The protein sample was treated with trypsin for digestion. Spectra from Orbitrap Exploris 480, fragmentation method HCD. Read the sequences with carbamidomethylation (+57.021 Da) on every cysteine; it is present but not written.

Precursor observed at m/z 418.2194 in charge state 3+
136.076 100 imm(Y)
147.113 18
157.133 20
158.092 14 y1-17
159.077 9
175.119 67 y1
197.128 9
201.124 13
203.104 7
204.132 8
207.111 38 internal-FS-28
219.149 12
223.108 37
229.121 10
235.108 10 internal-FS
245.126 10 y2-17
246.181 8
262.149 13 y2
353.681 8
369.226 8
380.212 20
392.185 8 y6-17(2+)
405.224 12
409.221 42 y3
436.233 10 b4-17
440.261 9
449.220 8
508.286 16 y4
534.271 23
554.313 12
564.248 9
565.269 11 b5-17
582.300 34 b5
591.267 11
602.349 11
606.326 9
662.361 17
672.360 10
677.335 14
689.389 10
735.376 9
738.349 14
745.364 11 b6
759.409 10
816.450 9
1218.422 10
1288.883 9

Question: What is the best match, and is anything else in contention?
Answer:
#1 QRPAEYVFSR | 0.99

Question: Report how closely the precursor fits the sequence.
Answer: From the calculated m/z, 418.2193, an error of +0.3 ppm follows.

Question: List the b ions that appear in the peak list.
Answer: b5 and b6.

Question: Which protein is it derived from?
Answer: Hopanoid biosynthesis associated radical SAM protein (hpnH, Q1LFP1), residues 350 to 359.

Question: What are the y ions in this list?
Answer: y1, y2, y3 and y4.